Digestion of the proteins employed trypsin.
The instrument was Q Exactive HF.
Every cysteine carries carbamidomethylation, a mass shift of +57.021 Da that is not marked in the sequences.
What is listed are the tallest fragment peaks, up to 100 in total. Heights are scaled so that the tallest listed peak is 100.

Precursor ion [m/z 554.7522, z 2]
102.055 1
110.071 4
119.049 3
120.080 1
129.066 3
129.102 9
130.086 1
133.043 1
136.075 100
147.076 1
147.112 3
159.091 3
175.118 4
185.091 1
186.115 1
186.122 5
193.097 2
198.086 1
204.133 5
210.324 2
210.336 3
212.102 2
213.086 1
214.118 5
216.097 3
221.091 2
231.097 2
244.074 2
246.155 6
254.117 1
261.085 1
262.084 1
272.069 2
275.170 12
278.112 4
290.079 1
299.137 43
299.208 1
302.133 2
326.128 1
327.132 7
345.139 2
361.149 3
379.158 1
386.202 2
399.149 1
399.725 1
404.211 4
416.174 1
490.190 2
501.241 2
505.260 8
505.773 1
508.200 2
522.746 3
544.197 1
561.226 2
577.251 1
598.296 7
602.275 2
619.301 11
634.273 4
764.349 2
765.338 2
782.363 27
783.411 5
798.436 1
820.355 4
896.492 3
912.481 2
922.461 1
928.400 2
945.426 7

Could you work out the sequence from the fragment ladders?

The precursor appears at m/z 554.7522 with charge 2+; its neutral mass is 1107.490 Da.

With water plus a proton (19.018) as the starting point, the y ladder from the C-terminus reads:
y1 147.112: +128.094 = K
y2 204.133: +57.021 = G
y3 275.170: +71.037 = A
y4 404.211: +129.041 = E
y5 505.260: +101.049 = T
y6 619.301: +114.041 = N
y7 782.363: +163.062 = Y
y8 945.426: +163.063 = Y
How far from the last y ion to MH+? 163.07 = Y

b series, read from the N-terminus, starting from a proton (1.007):
b2 327.132: +326.125 = perhaps Y + Y
b3 490.190: +163.058 = Y

We match the spectrum to YYYNTEAGK, calculated mass 1107.487 Da.

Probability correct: 0.99
Fragment annotation:
- immonium Y, 136.075
- a2+, 299.137
- y7+, 782.363
- y3+, 275.170
- y6+, 619.301
- y1-H2O+, 129.102
- y5+, 505.260
- y8+, 945.426
- b2+, 327.132
- y2+, 204.133
- y2-H2O+, 186.122
- y4+, 404.211
- internal YN, 278.112
- internal NT, 216.097
- y1+, 147.112
- internal AG, 129.066
- internal YNT-H2O, 361.149
- y6-NH3+, 602.275
- y4-H2O+, 386.202
- y7-H2O+, 764.349
- internal TEA, 302.133
- internal YNTE, 508.200
- b3+, 490.190
- y7-NH3+, 765.338
- internal TE, 231.097
- y8-NH3+, 928.400
- internal NTE, 345.139
- internal YNT, 379.158
- immonium E, 102.055
- internal NT-H2O, 198.086
- internal NTEA, 416.174
- y1-NH3+, 130.086
- internal TE-H2O, 213.086